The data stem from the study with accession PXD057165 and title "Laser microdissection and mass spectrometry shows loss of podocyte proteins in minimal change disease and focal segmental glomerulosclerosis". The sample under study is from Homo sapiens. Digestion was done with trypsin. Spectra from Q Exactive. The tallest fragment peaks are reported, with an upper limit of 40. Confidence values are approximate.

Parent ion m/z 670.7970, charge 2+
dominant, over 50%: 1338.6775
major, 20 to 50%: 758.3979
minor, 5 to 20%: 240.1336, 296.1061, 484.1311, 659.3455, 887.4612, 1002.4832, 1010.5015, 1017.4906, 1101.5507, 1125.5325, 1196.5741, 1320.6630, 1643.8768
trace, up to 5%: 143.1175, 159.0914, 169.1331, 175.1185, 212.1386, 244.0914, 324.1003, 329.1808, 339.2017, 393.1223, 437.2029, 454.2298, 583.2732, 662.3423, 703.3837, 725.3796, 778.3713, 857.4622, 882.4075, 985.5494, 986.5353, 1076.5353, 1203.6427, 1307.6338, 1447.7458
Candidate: C(cam)YC(cam)VPGFQGPR
ID confidence: 0.90
Runners-up: none
Chemical formula: C58H85N17O16S2
Calculated monoisotopic mass: 1339.5802 Da
Mass error: -0.5 ppm
Intensity explained: 21%
Cleavages seen: 4 of 10
Protein match: Protein crumbs homolog 2 (CRB2, Q5IJ48)
Protein positions: 94-104
Precursor neutral mass: 1339.579 Da
Annotation:
mz,ion
758.3979,y(7)
1017.4906,y(9)
484.1311,b(3)
296.1061,a(2)
175.1185,y(1)
857.4622,y(8)
324.1003,b(2)